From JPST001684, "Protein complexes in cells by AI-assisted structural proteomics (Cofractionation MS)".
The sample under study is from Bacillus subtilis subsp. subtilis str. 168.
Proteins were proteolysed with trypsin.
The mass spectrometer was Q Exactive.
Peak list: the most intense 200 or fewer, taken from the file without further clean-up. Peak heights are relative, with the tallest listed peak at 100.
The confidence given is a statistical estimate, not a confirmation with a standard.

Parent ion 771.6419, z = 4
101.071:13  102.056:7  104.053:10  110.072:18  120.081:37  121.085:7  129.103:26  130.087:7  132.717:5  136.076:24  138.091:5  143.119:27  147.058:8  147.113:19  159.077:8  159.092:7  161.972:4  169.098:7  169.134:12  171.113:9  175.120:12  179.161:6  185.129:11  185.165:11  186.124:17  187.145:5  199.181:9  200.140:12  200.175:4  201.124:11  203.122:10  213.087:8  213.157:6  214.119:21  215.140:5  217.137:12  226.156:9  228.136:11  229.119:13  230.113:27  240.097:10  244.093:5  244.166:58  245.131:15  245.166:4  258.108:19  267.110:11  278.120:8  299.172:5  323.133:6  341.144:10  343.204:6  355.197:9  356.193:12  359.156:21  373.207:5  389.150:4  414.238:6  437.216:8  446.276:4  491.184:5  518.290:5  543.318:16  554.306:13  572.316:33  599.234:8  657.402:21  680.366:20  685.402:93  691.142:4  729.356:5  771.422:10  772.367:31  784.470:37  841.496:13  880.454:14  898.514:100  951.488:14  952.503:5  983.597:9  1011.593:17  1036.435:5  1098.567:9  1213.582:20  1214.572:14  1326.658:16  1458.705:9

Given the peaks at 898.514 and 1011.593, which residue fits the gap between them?
The spacing of 113.079 matches leucine or isoleucine (L/I), whose residue mass is 113.084.

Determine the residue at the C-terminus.
Lysine (K).

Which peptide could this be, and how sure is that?
RSIAGSLVGGIQETQEMLDFAAEHGIEPK (confident, 99%)

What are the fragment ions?
898.51: b10, 685.40: b7, 244.17: y2, 784.47: b8, 120.08: imm(F), 572.32: b6, 230.11: int(TQ), 143.12: int(GI-CO), 129.10: y1-H2O, 657.40: a7, 359.16: int(QET), 214.12: int(VGG), 680.37: y6, 1213.58: y11, 147.11: y1, 258.11: int(QE), 110.07: imm(H), 1011.59: b11, 1326.66: y12, 543.32: y5, 245.13: int(ML), 880.45: y8, 951.49: y9, 101.07: imm(Q), 229.12: int(LD), 554.31: b6-H2O, 841.50: b9, 217.14: int(ML-CO), 356.19: int(GGIQ), 201.12: int(SI), 267.11: int(EH), 228.14: int(GGI), 185.13: int(IA), 341.14: int(QET-H2O), 104.05: imm(M), 240.10: int(QE-H2O), 355.20: y3-H2O, 226.16: y2-H2O, 1098.57: y10, 983.60: a11, 171.11: int(GI), 437.22: int(EHGI), 130.09: y1-NH3, 102.06: imm(E), 121.09: imm(F)+i, 343.20: b7(2+), 729.36: y13(2+), 299.17: int(GIQ), 373.21: y3, 389.15: int(QEM)

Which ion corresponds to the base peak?
Peak m/z 898.514 -> b10: the first 10 residues (RSIAGSLVGG), charge 1+.